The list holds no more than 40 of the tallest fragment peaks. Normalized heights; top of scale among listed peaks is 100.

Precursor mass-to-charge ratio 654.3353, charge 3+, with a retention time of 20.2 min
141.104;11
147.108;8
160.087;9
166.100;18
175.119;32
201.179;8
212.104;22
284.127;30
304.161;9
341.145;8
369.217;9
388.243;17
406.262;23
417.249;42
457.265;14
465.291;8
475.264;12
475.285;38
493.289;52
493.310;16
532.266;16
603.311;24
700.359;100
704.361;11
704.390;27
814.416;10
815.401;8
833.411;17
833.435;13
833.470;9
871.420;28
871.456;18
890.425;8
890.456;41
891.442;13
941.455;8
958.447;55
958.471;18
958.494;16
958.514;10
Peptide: (itraq8)-TSPNEGLSGNPADIER
Match confidence: firm
PTMs: an iTRAQ 8-plex tag on the N-terminus; Molecular formula: C74[13C]7H133N24[15N]O31; Calculated mass: 1959.9805 Da; Mass error: +1.8 ppm; Cleavages seen: 14 of 15; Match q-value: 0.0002; Source protein: Calcium-transporting ATPase (ATP2B1, A0ABI7X7K9); Neutral mass: 1959.984 Da
Peak labels: y1 = 175.12 | int PN = 212.10 | int PAD = 284.13 | y2 = 304.16 | int PNE = 341.15 | b1 = 406.26 | y3 = 417.25 | a2 = 465.29 | b2-H2O = 475.29 | b2 = 493.29 | y4 = 532.27 | y5 = 603.31 | y6 = 700.36 | b4 = 704.39 | y7 = 814.42 | b5 = 833.44 | y8 = 871.42 | b6 = 890.46 | y9 = 958.45

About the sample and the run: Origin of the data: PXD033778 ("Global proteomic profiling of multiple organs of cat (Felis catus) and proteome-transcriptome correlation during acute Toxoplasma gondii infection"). The analysed material came from Felis catus. Sample conditions: time: 7 days post-infection. Digest: trypsin. Which instrument? TripleTOF 5600.